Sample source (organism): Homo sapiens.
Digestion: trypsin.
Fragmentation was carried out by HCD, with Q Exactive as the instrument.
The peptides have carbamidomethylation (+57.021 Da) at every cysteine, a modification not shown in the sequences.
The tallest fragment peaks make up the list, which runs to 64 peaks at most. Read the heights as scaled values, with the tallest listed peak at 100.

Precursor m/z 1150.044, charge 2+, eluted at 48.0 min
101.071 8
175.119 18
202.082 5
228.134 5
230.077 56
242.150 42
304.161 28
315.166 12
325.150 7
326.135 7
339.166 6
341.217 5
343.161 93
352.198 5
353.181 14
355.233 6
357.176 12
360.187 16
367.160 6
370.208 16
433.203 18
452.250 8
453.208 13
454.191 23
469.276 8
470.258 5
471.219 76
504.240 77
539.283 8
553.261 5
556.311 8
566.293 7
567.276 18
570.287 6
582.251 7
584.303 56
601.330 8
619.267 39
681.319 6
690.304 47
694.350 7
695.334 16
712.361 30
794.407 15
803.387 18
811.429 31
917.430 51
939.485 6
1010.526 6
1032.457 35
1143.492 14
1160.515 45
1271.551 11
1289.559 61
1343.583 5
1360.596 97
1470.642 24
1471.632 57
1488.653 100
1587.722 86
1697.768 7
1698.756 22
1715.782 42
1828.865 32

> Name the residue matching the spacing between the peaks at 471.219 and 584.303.
The step is 113.084; leucine or isoleucine (L/I) has residue mass 113.084 and matches it.

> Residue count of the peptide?
It contains 20 residues.

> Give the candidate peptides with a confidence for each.
NDLQLQVQAEQDNLADAEER, probability 99%

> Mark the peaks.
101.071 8 imm Q
175.119 18 y1
202.082 5 a2
228.134 5 internal-QV
230.077 56 b2
242.150 42 internal-LQ
304.161 28 y2
315.166 12 a3
325.150 7 b3-H2O
326.135 7 b3-NH3
339.166 6 unknown
341.217 5 internal-LQV
343.161 93 b3
352.198 5 unknown
353.181 14 unknown
355.233 6 internal-LQL
357.176 12 internal-DLQ
360.187 16 unknown
367.160 6 unknown
370.208 16 internal-QLQ
433.203 18 y3
452.250 8 unknown
453.208 13 b4-H2O
454.191 23 b4-NH3
469.276 8 internal-QLQV
470.258 5 internal-DLQL
471.219 76 b4
504.240 77 y4
539.283 8 unknown
553.261 5 unknown
556.311 8 a5
566.293 7 b5-H2O
567.276 18 b5-NH3
570.287 6 unknown
582.251 7 unknown
584.303 56 b5
601.330 8 unknown
619.267 39 y5
681.319 6 unknown
690.304 47 y6
694.350 7 b6-H2O
695.334 16 b6-NH3
712.361 30 b6
794.407 15 b7-NH3
803.387 18 y7
811.429 31 b7
917.430 51 y8
939.485 6 b8
1010.526 6 b9
1032.457 35 y9
1143.492 14 y10-NH3
1160.515 45 y10
1271.551 11 y11-H2O
1289.559 61 y11
1343.583 5 unknown
1360.596 97 y12
1470.642 24 y13-H2O
1471.632 57 y13-NH3
1488.653 100 y13
1587.722 86 y14
1697.768 7 y15-H2O
1698.756 22 y15-NH3
1715.782 42 y15
1828.865 32 y16

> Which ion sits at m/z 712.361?
The peak at m/z 712.361 is b6: the first 6 residues (NDLQLQ), charge 1+.

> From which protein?
Myosin-7 (MYH7, P12883), residues 885 to 904.

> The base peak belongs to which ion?
m/z: 1488.653 | Ion: y13 | Description: the last 13 residues (QAEQDNLADAEER), charge 1+